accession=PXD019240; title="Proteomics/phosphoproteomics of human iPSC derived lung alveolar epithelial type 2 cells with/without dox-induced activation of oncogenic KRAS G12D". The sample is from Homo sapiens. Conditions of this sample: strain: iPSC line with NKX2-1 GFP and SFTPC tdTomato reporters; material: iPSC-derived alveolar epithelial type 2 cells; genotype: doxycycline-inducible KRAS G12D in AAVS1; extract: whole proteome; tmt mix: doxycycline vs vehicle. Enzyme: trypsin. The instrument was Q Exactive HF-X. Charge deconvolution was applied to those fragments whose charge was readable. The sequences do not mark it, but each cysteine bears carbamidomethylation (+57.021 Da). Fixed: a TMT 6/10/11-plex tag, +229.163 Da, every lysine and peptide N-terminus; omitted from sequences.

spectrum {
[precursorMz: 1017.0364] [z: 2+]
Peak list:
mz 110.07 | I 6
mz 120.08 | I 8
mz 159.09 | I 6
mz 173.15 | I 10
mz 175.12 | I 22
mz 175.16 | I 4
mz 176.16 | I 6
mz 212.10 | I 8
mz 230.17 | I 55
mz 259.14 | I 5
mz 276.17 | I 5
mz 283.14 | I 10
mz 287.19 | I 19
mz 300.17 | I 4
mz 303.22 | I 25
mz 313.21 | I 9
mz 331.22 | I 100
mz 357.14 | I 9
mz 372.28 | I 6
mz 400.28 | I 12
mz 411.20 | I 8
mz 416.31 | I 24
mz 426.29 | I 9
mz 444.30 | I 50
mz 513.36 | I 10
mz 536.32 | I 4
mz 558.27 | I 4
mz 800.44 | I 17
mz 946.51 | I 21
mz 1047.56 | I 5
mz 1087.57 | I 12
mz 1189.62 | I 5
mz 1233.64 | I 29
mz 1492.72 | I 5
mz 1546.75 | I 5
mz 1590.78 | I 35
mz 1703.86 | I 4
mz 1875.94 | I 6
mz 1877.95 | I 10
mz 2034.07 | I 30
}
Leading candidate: TLPGSDWTPNAQFITR
How sure: 99%
Formula: C89[13C]4H142N23[15N]O27
Monoisotopic mass: 2032.0581 Da
Error: +0.1 ppm
Bond coverage: 9 of 15
Protein: Methionine--tRNA ligase, cytoplasmic (MARS1, P56192)
Species: Homo sapiens
Order taken from the database: G4-D6, P9-Q12, F13-I14
Ions assigned:
mz,ion
331.22,b(1)
230.17,intact tag
444.30,b(2)
1233.64,y(10)
303.22,a(1)
416.31,a(2)
175.12,y(1)
946.51,y(8)
800.44,b(6)
1087.57,b(8)
513.36,a(3)
283.14,internal PNA
357.14,internal PGSD
426.29,b(2)-H2O
411.20,internal PNAQ
212.10,internal PN
120.08,imm. F
159.09,imm. W
1047.56,y(9)
276.17,y(2)
259.14,y(2)-NH3
1492.72,y(13)
558.27,internal PNAQF
536.32,y(4)